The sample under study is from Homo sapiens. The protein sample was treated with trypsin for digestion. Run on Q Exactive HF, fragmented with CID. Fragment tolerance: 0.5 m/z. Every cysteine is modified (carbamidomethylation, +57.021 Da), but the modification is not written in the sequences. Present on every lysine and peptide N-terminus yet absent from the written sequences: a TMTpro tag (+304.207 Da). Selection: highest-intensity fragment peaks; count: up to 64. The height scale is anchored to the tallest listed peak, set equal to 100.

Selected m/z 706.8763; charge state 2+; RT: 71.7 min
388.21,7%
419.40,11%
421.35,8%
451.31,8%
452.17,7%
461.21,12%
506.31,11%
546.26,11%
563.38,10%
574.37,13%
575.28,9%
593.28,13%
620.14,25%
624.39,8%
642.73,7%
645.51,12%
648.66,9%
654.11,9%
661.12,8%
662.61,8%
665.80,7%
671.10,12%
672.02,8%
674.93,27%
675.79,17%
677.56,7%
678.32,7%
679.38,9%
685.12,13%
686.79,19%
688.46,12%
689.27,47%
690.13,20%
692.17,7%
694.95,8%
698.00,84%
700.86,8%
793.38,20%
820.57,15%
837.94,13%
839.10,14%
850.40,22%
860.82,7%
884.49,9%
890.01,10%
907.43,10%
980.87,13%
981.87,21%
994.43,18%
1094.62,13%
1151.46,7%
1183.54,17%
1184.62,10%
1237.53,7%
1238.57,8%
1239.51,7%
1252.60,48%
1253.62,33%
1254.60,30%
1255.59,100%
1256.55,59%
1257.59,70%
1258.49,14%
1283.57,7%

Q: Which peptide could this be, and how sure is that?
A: NSSISGPFGSR
Estimated confidence: 0.99
Could also be: n/a

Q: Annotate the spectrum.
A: 419.40 -> b(1), 506.31 -> b(2), 546.26 -> y(5)-NH3, 563.38 -> y(5), 593.28 -> b(3), 620.14 -> y(6), 688.46 -> b(4)-H2O, 689.27 -> b(4)-NH3, 690.13 -> b(4)-NH3 isotope, 698.00 -> p-H2O++, 793.38 -> b(5), 820.57 -> y(8), 850.40 -> b(6), 907.43 -> y(9), 994.43 -> y(10), 1094.62 -> b(8), 1151.46 -> b(9), 1238.57 -> b(10), 1239.51 -> b(10) isotope

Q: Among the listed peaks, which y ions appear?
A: y5, y6, y8, y9 and y10.

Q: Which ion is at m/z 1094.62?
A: Peak m/z 1094.62 -> b(8): the first 8 residues (NSSISGPF), charge 1+.